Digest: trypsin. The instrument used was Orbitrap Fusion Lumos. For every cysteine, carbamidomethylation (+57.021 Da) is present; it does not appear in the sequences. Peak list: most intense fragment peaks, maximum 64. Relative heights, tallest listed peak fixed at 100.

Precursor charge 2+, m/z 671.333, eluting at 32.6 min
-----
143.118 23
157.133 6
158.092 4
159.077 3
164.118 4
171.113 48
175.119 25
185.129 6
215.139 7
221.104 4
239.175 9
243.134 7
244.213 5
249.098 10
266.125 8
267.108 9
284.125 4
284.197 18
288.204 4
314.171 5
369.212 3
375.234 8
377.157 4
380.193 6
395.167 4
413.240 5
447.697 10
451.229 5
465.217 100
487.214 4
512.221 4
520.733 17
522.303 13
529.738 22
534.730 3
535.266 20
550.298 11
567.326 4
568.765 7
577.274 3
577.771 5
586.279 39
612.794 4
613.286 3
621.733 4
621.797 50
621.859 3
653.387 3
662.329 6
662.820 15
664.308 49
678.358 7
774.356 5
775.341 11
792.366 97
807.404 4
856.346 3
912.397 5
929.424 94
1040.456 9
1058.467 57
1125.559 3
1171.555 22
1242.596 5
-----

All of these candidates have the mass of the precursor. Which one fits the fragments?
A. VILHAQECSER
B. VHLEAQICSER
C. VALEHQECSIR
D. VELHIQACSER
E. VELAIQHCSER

VALEHQECSIR, option C. Matched fragment ions of the b and y series: 3 for A, 7 for B, 20 for C, 3 for D and 6 for E.

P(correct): 0.99
Ion assignments:
* 175.119 = y1+
* 288.204 = y2+
* 375.234 = y3+
* 535.266 = y4+
* 664.308 = y5+
* 792.366 = y6+
* 929.424 = y7+
* 465.217 = y7++
* 1058.467 = y8+
* 529.738 = y8++
* 1171.555 = y9+
* 586.279 = y9++
* 1242.596 = y10+
* 621.797 = y10++
* 171.113 = b2+
* 284.197 = b3+
* 413.240 = b4+
* 550.298 = b5+
* 678.358 = b6+
* 807.404 = b7+
* 158.092 = y1-NH3+
* 774.356 = y6-H2O+
* 775.341 = y6-NH3+
* 912.397 = y7-NH3+
* 1040.456 = y8-H2O+
* 520.733 = y8-H2O++
* 577.274 = y9-H2O++
* 577.771 = y9-NH3++
* 612.794 = y10-H2O++
* 613.286 = y10-NH3++
* 143.118 = a2+
* 522.303 = a5+
* 662.329 = p-H2O++
* 662.820 = p-NH3++
* 157.133 = internal AL-CO
* 185.129 = internal AL
* 215.139 = internal LE-CO
* 243.134 = internal LE
* 249.098 = internal EH-H2O
* 266.125 = internal HQ
* 267.108 = internal EH
* 314.171 = internal ALE
* 377.157 = internal EHQ-H2O
* 380.193 = internal LEH
* 395.167 = internal EHQ
* 451.229 = internal ALEH